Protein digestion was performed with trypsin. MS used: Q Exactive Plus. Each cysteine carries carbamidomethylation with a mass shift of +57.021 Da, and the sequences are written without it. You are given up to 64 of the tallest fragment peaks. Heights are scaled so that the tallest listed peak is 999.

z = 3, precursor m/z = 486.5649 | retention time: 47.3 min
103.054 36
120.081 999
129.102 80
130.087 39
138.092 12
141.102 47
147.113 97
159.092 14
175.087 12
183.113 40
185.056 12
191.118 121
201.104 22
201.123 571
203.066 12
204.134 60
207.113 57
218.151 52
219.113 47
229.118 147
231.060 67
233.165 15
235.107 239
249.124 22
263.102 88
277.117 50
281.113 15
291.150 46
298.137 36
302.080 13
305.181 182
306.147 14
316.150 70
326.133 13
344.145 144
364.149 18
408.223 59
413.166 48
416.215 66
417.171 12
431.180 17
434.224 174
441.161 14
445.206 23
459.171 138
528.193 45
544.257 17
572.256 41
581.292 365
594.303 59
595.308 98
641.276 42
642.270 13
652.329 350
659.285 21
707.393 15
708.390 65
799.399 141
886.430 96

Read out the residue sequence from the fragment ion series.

The uncharged mass of the precursor at m/z 486.5649 (3+) is 1456.673 Da.

y series, read from the C-terminus, starting from water plus a proton (19.018):
y1 147.113: +128.095 = K
y2 218.151: +71.038 = A
y3 305.181: +87.030 = S
y4 434.224: +129.043 = E
y5 581.292: +147.068 = F
y6 652.329: +71.037 = A
y7 799.399: +147.070 = F
y8 886.430: +87.031 = S
From: last y ion; to: whole peptide (MH+); difference: 571.25 = a gap (residues unknown)

The b-ion series, read from the N-terminus, with a start of 1.007 (one proton):
b2 229.118: +228.111 = a gap that could be D + L/I, or E + V, or M + P
b3 344.145: +115.027 = D
b4 459.171: +115.026 = D
b5 572.256: +113.085 = L/I
b6 659.285: +87.029 = S

Result: <gap 228.111>DDLSFAFESAK, incomplete where a mass is shown. L = Leu or Ile.

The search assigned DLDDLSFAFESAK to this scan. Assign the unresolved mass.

Gap 228.111 -> DL (228.111)
Whole peptide: calculated 1456.672 Da, measured 1456.673.

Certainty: confident
Ion assignments: 120.081 is imm. F, 201.123 is a2, 581.292 is y5, 652.329 is y6, 235.107 is internal-SF, 305.181 is y3, 434.224 is y4, 229.118 is b2, 344.145 is b3, 799.399 is y7, 459.171 is b4, 191.118 is internal-FA-CO, 147.113 is y1, 886.430 is y8, 129.102 is y1-H2O, 316.150 is a3, 231.060 is internal-DD, 416.215 is y4-H2O, 207.113 is internal-SF-CO, 218.151 is y2, 277.117 is internal-FE, 219.113 is internal-FA, 291.150 is y5 2+, 641.276 is b6-H2O, 572.256 is b5, 130.087 is y1-NH3, 249.124 is internal-FE-CO, 659.285 is b6, 364.149 is internal-FES, 544.257 is a5, 431.180 is a4, 441.161 is b4-H2O, 326.133 is b3-H2O, 203.066 is internal-DD-CO